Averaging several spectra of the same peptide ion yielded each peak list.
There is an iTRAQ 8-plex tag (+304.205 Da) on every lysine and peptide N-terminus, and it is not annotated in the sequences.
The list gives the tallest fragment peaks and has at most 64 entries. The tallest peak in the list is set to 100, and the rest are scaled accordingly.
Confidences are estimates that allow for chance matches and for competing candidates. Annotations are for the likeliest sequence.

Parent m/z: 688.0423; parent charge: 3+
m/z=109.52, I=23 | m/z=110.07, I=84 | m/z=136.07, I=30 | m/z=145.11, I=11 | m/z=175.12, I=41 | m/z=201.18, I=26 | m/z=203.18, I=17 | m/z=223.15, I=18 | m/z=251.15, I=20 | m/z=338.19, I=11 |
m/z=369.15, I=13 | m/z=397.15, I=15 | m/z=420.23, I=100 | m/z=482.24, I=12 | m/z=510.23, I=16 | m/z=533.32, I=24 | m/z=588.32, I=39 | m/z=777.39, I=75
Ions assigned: 175.12: y1+; 338.19: y2+; 588.32: y4+; 420.23: b1+; 533.32: b2+; 777.39: b4+; 223.15: internal HL-CO; 251.15: internal HL; 397.15: internal SGDH; 110.07: Imm-H; 136.07: Imm-Y
Top candidate: DIEDVLILSGDHLYR
Conf.: highly likely
Next best: -
Molecular formula: C85[13C]7H148N23[15N]O29
Calculated monoisotopic mass: 2061.1049 Da
Bond coverage: 6 of 14
Protein's organism: Arabidopsis thaliana
Residues the ladder does not order: E3-D4, V5-D11, H12-L13

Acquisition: Origin (species): Arabidopsis thaliana. MS/MS fragmentation: HCD.